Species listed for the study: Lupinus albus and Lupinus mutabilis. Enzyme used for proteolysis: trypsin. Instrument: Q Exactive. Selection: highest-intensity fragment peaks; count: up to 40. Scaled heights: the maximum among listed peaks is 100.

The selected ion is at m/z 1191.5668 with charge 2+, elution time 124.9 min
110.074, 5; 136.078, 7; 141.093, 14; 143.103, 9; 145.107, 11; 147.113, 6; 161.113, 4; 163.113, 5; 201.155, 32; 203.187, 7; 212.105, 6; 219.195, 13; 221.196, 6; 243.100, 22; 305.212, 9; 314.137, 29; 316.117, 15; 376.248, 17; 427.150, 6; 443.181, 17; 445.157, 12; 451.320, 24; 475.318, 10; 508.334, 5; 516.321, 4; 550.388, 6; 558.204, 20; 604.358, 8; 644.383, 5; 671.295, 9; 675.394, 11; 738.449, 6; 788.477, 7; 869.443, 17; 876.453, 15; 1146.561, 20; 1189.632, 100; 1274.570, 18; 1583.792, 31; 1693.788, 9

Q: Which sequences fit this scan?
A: [Acetyl]-AEAEDIQPLVC[Methylthio]DNGTGMVK[iTRAQ8plex]
ID confidence: 0.99
Competing matches: none

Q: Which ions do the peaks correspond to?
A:
243.10,b(2)
305.21,whole tag
314.14,b(3)
316.12,AED internal
443.18,b(4)
445.16,EAED internal
451.32,y(1)
550.39,y(2)
558.20,b(5)
671.30,b(6)
738.45,y(4)
1274.57,y(9)
1583.79,y(12)

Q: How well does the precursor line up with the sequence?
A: Computed m/z 1191.5683, giving -1.2 ppm error.

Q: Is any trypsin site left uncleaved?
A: None present.

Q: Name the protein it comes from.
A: Actin (LLUT_LOCUS3554, A0AAV1VZH7, Lupinus luteus), residues 2 to 20.

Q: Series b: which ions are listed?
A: b2, b3, b4, b5 and b6.